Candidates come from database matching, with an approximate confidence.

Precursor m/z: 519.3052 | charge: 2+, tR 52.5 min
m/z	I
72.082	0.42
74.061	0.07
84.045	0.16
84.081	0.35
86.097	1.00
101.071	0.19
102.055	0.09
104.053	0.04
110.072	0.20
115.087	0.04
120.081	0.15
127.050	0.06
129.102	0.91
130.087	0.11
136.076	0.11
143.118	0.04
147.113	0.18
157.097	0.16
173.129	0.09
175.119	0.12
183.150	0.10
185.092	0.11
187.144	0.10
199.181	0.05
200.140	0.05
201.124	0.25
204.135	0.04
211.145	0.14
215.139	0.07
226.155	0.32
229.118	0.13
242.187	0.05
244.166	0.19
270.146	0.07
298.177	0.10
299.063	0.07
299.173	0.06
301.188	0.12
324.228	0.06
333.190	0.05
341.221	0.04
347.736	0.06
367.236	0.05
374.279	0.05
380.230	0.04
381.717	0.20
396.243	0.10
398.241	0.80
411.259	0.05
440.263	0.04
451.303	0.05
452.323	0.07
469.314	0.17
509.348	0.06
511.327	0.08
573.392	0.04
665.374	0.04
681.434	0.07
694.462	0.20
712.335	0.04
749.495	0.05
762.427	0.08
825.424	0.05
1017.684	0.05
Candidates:
1. VEQGIIPPGK (99%)
Modified residues: none
Molecular formula: C47H80N12O14
Calculated monoisotopic mass: 1036.5917 Da
Bond coverage: 7 of 9
Source protein: Something about silencing protein 10 (UTP3, Q9NQZ2)
Taxon: Homo sapiens
Measured neutral mass: 1036.596 Da
Peptide ends: one end was not made by the enzyme
Stretches of unproven order: V1-E2, G4-I5
Fragment matches: {"imm V": 72.082, "imm E-H2O": 84.045, "imm K-NH3": 84.081, "imm L/I": 86.097, "imm Q": 101.071, "imm E": 102.055, "y1-H2O": 129.102, "y1-NH3": 130.087, "y1": 147.113, "a2": 201.124, "y2": 204.135, "b2": 229.118, "internal QGI": 299.173, "y3": 301.188, "internal IIP": 324.228, "y7++": 341.221, "y4-H2O": 380.230, "y4": 398.241, "y5": 511.327, "y7": 681.434}

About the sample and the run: The sample is from Homo sapiens. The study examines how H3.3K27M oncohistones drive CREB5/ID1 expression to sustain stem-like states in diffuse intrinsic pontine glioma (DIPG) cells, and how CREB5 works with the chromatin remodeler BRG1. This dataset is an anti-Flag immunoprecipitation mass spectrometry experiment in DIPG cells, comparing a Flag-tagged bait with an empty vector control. Sample conditions: material: cells; extract: anti-Flag immunoprecipitation. Protein cleavage by trypsin. The fragmentation method was HCD, and the measurements were made on Q Exactive HF.